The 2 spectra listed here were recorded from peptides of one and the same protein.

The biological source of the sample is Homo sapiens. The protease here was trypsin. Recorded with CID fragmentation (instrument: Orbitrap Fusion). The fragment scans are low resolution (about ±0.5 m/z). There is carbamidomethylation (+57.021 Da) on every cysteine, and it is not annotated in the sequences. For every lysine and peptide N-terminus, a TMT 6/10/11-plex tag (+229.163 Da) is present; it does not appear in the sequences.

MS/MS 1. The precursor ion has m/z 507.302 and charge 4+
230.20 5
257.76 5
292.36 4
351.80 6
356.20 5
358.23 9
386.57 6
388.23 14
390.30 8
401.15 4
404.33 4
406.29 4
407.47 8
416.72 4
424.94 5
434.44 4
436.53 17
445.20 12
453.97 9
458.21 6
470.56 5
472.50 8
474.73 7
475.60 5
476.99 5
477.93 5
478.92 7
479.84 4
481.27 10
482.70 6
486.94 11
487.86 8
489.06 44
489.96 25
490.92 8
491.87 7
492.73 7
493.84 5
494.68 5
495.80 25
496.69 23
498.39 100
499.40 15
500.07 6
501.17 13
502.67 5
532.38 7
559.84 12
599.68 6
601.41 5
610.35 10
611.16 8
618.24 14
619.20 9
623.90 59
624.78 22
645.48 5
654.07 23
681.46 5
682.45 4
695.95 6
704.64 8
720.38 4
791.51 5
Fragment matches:
- 559.84: y6^2
- 610.35: y7^2
- 654.07: y8^2
- 704.64: y9^2
- 791.51: y11^2
- 445.20: b2
- 720.38: b5
- 618.24: b12^3
Candidate peptides:
1. SQSSTSTTGAKKR - 99%

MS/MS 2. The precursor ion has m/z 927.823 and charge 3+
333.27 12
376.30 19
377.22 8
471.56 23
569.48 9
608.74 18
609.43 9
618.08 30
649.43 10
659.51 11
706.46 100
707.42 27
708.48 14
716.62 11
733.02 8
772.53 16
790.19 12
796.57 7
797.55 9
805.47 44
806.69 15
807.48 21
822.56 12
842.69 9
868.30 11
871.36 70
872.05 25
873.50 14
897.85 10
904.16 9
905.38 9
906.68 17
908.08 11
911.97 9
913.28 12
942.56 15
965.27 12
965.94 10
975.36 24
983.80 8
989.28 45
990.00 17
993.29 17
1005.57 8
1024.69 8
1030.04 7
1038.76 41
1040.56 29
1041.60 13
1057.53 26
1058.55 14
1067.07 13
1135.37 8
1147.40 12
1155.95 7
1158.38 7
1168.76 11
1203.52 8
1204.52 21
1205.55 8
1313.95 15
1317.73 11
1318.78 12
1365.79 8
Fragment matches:
- 376.30: y1
- 649.43: y3
- 706.46: y4
- 805.47: y5
- 942.56: y6
- 1057.53: y7
- 1204.52: y8
- 1317.73: y9
- 1155.95: y18^2
- 772.53: b5
- 873.50: b6
- 1365.79: b10
- 733.02: b11^2
- 989.28: b15^2
- 1038.76: b16^2
- 1067.07: b17^2
- 1203.52: b19^2
- 1040.56: y7-NH3
- 659.51: b4 or y9^2
- 707.42: y4 13C
- 1041.60: y7-NH3 13C
- 1058.55: y7 13C
- 1205.55: y8 13C
- 1318.78: y9 13C
Candidate peptides:
1. LQTSLTCNSMVLFDHVGCLK - 99%

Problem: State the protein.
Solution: DNA topoisomerase 2-alpha (TOP2A, P11388).